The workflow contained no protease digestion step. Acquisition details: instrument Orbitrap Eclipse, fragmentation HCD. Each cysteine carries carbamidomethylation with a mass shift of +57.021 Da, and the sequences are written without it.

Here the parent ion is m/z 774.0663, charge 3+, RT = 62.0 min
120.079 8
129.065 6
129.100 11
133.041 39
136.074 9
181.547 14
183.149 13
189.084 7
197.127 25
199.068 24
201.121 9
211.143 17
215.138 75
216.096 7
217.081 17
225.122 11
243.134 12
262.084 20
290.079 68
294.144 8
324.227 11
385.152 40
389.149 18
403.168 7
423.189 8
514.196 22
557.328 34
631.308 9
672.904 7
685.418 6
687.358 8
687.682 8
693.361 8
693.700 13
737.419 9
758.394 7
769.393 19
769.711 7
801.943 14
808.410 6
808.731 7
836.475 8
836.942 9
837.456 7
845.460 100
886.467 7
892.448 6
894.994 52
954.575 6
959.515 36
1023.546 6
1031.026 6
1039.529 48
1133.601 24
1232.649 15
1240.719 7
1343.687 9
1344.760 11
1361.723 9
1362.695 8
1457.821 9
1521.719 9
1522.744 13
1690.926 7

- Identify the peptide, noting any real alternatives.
  EICEVSEENYIRLKPLLNT
Est. probability: 0.99
Also possible: none in contention

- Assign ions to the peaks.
  133.041 (imm C(cam)), 136.074 (imm Y), 183.149 (internal PL-CO), 211.143 (internal PL), 215.138 (a2), 216.096 (y2-H2O), 217.081 (y2-NH3), 225.122 (b2-H2O), 243.134 (b2), 262.084 (internal CE-CO), 290.079 (internal CE), 324.227 (internal PLL), 385.152 (b3-H2O), 389.149 (internal CEV), 403.168 (b3), 514.196 (b4-H2O), 557.328 (y5), 672.904 (y11²⁺), 685.418 (y6), 693.361 (y17³⁺), 693.700 (y17³⁺ 13C), 737.419 (y12²⁺), 801.943 (y13²⁺), 836.942 (y14-NH3²⁺), 845.460 (y14²⁺), 894.994 (y15²⁺), 959.515 (y16²⁺), 1031.026 (y17-NH3²⁺), 1039.529 (y17²⁺)